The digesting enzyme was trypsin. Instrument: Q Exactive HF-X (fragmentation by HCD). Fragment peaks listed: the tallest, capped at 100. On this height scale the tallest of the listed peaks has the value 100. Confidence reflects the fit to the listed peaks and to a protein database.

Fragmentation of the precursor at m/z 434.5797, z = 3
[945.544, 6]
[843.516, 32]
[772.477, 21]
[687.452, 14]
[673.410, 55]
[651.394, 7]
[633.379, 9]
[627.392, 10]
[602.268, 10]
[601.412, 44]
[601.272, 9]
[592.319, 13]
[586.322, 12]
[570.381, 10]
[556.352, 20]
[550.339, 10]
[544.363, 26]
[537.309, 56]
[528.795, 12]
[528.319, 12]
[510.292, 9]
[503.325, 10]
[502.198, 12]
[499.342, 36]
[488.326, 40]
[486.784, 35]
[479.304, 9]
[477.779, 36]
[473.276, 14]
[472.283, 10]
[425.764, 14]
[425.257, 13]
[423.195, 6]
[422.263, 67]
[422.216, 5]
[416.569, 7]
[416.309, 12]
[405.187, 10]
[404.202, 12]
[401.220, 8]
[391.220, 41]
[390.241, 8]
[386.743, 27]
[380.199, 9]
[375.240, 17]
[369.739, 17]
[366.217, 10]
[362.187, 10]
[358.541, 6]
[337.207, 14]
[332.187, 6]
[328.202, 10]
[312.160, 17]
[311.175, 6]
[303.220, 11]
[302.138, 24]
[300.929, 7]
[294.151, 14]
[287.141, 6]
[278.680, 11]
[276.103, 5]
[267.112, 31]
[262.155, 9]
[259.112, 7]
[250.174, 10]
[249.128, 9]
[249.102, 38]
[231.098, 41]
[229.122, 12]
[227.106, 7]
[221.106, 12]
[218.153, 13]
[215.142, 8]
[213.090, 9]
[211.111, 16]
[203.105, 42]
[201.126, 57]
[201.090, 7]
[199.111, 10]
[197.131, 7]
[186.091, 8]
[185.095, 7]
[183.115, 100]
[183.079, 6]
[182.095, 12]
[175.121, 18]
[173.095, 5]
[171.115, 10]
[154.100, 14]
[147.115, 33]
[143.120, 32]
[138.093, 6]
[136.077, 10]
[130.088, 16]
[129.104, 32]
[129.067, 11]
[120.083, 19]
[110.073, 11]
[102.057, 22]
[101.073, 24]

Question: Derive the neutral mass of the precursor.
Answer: 1300.717 Da, from (m/z − 1.00728) × 3.

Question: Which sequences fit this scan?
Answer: EVTEAVEQLRK (99%)

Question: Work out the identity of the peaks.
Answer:
imm(Q)	101.073
a1	102.057
y1-18	129.104
y1-17	130.088
y1	147.115
a2	201.126
b2-18	211.111
b2	229.122
int TEA	302.138
y2	303.220
b3-18	312.160
y5-18^2	328.202
y5^2	337.207
y9^3	358.541
y6^2	386.743
y7^2	422.263
y8-18^2	477.779
y8^2	486.784
y9-17^2	528.795
y9^2	537.309
y4	544.363
y5	673.410
y6	772.477
y7	843.516